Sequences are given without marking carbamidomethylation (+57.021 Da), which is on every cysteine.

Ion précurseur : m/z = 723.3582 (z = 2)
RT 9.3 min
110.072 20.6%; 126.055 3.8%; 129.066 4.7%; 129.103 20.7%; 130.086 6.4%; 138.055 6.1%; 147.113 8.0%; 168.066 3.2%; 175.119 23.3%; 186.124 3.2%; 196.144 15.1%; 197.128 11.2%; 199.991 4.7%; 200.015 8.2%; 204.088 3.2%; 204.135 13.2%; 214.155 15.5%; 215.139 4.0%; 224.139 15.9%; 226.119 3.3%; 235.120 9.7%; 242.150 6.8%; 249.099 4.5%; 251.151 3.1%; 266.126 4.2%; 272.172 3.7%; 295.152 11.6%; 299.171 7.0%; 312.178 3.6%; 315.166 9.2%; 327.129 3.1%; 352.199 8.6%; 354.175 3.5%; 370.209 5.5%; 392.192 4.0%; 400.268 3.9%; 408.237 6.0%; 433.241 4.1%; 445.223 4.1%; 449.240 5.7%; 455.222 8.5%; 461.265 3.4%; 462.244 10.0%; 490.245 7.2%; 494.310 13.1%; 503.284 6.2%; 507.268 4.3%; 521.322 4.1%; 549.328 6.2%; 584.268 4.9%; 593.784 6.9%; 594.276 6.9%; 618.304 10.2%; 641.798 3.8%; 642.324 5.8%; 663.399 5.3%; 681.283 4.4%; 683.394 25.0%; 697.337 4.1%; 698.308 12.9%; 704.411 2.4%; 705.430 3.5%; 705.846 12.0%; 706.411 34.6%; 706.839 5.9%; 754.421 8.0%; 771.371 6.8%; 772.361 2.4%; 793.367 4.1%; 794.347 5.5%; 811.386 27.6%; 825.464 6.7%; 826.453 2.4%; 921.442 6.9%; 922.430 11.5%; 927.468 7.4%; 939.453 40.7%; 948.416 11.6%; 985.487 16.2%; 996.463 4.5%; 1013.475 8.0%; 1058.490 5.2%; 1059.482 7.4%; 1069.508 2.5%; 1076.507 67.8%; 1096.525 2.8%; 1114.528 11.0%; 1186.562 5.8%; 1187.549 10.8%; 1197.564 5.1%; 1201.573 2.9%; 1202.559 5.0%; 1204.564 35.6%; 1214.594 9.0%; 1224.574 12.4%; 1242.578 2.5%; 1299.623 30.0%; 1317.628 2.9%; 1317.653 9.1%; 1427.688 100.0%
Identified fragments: 147.113 y1, 204.135 y2, 433.241 y4, 584.268 y5, 698.308 y6, 811.386 y7, 939.453 y8, 1076.507 y9, 1204.564 y10, 1317.653 y11, 242.150 b2, 370.209 b3, 507.268 b4, 1013.475 b8, 1114.528 b9, 1242.578 b10, 129.103 y1-18, 130.086 y1-17, 186.124 y2-18, 315.166 y3-17, 681.283 y6-17, 921.442 y8-18, 922.430 y8-17, 1058.490 y9-18, 1059.482 y9-17, 1186.562 y10-18, 1187.549 y10-17, 593.784 y10-18^2+, 594.276 y10-17^2+, 224.139 b2-18, 352.199 b3-18, 490.245 b4-17, 618.304 b5-17, 1096.525 b9-18, 1224.574 b10-18, 641.798 b11-17^2+, 214.155 a2, 985.487 a8, 1214.594 a10, 266.126 internal-QH, 110.072 immonium H
Proposed sequence: QLQHQLNETQGK, carrying a sodium ion in place of a proton (+21.982 Da) at an undetermined site
Reliability: probable, 90%
Source protein: Myosin heavy chain, muscle isoform X13 (LOC409843, A0A7M7IMM0)
Organism: Apis mellifera

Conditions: Sample origin: Apis mellifera. Protease used: trypsin. Spectra from Q Exactive.